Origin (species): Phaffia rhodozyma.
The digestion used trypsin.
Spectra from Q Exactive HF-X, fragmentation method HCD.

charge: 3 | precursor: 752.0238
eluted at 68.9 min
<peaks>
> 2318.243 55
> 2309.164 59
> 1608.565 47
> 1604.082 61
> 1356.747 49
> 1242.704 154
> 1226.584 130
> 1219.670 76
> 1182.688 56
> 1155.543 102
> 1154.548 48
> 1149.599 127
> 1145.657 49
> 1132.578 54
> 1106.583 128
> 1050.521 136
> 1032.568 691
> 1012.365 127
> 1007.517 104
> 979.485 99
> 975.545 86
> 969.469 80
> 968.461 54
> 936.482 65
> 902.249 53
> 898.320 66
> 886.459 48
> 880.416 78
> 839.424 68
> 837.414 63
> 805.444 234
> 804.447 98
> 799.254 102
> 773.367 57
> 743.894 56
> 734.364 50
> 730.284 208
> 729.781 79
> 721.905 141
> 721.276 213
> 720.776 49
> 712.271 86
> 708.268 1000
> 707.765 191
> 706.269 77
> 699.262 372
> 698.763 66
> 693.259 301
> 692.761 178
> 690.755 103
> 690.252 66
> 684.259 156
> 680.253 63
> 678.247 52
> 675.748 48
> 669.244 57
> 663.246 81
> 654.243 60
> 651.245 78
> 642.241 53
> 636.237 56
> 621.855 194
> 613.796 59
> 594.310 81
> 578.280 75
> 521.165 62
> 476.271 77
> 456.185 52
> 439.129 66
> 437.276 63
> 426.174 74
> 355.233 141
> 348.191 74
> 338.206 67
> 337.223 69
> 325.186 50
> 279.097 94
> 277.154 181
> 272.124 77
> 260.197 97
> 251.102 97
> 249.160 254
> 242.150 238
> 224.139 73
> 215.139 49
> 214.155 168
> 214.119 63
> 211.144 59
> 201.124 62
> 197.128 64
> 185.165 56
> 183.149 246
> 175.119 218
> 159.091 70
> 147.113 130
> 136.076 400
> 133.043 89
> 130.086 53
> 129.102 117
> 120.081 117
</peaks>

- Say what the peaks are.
  y1-18 at 129.102 | y1-17 at 130.086 | imm. C(cam) at 133.043 | imm. Y at 136.076 | y1 at 147.113 | a2 at 251.102 | y2 at 260.197 | b2 at 279.097 | internal NPI at 325.186 | b3 at 439.129 | y4 at 476.271 | y11^2+ at 621.855 | b7 at 799.254 | y6 at 805.444 | b8 at 898.320 | y8 at 975.545 | y18-18^2+ at 979.485 | b9 at 1012.365 | y9 at 1032.568 | y10 at 1145.657 | y11 at 1242.704 | y12 at 1356.747

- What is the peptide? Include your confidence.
  YDC[+57.0215]SSADVNPIGGISK[+114.0429]TDLK [confident]

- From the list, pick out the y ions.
  y1, y2, y4, y6, y8, y9, y10, y11 and y12.

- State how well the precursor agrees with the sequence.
  The calculated m/z equals 752.0267; accordingly, the error equals -3.9 ppm.